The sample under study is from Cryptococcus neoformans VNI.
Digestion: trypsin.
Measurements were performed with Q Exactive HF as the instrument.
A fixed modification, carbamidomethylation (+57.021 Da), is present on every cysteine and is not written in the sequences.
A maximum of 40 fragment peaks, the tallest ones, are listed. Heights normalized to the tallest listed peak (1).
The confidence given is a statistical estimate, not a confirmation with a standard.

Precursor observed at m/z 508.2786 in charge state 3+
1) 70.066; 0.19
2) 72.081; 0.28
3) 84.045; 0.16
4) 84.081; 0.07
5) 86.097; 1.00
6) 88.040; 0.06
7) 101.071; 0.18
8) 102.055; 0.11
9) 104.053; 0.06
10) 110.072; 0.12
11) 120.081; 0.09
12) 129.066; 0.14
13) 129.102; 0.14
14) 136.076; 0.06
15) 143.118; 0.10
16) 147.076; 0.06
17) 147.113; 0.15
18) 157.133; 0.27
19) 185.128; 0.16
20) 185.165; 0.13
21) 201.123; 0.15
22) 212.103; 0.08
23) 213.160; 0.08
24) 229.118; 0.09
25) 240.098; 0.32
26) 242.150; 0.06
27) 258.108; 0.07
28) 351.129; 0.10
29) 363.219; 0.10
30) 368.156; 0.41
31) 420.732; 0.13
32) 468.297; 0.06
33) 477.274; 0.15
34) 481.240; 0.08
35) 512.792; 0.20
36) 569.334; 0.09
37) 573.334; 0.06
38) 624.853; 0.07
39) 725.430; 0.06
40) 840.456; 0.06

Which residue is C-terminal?
K, lysine.

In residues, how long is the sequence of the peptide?
The peptide is 14 residues long.

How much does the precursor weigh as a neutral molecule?
Multiplying (m/z − 1.00728) by 3 gives a neutral mass of 1521.814 Da.

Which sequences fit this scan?
EQQLAIDSGIHALK
Est. probability: 99%

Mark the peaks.
imm(E-H2O) = 84.05, imm(K-NH3) = 84.08, imm(L/I) = 86.10, imm(D) = 88.04, imm(Q) = 101.07, a1 = 102.06, imm(H) = 110.07, y1-H2O = 129.10, y1 = 147.11, LA-CO internal = 157.13, LA internal = 185.13, ID-CO internal = 201.12, ID internal = 229.12, b2-H2O = 240.10, QL internal = 242.15, b2 = 258.11, y7 2+ = 363.22, b3-H2O = 368.16, y8 2+ = 420.73, y4 = 468.30, y9 2+ = 477.27, b4-H2O = 481.24, y10 2+ = 512.79, y11 2+ = 569.33, y12-NH3 2+ = 624.85, y7 = 725.43, y8 = 840.46

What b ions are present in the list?
b2.

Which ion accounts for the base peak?
The identity of the m/z 86.097 peak is imm(L/I): the immonium ion of leucine or isoleucine.